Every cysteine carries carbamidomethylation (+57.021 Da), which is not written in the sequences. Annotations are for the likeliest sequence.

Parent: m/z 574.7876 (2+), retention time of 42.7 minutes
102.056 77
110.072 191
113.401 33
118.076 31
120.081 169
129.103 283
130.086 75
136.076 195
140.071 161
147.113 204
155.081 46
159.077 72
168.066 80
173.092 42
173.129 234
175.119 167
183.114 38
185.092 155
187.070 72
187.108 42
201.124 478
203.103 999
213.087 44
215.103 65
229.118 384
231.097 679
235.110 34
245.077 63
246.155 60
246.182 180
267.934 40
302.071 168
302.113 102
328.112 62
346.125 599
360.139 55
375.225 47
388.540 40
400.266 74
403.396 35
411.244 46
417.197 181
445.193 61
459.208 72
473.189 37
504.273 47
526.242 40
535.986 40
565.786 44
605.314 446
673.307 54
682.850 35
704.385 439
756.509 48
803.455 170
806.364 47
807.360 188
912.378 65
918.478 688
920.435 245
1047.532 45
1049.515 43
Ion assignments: 147.113 [y1+]; 246.182 [y2+]; 375.225 [y3+]; 504.273 [y4+]; 605.314 [y5+]; 704.385 [y6+]; 803.455 [y7+]; 918.478 [y8+]; 1047.532 [y9+]; 231.097 [b2+]; 346.125 [b3+]; 445.193 [b4+]; 129.103 [y1-H2O+]; 130.086 [y1-NH3+]; 213.087 [b2-H2O+]; 328.112 [b3-H2O+]; 203.103 [a2+]; 417.197 [a4+]; 565.786 [parent-H2O++]; 173.129 [internal VT-CO]; 183.114 [internal VT-H2O]; 187.108 [internal DV-CO]; 201.124 [internal VT]; 215.103 [internal DV]; 229.118 [internal EV]; 245.077 [internal ED]; 360.139 [internal TEE]; 459.208 [internal VTEE]; 102.056 [imm(E)]
Top hit: TEDVVTEEVK, 0.99
PTMs: none | Molecular formula: C48H81N11O21 | Theoretical neutral mass: 1147.5608 Da | Error: -0.2 ppm | Matched intensity: 70% | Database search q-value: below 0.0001 | Order not fixed by the main ion series: none

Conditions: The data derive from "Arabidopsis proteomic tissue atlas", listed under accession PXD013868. The sample analysed here came from Arabidopsis thaliana. The sample: strain: Columbia-0; genotype: wild type. The proteins had been digested by trypsin. The instrument was Q Exactive HF, and the fragmentation method was HCD.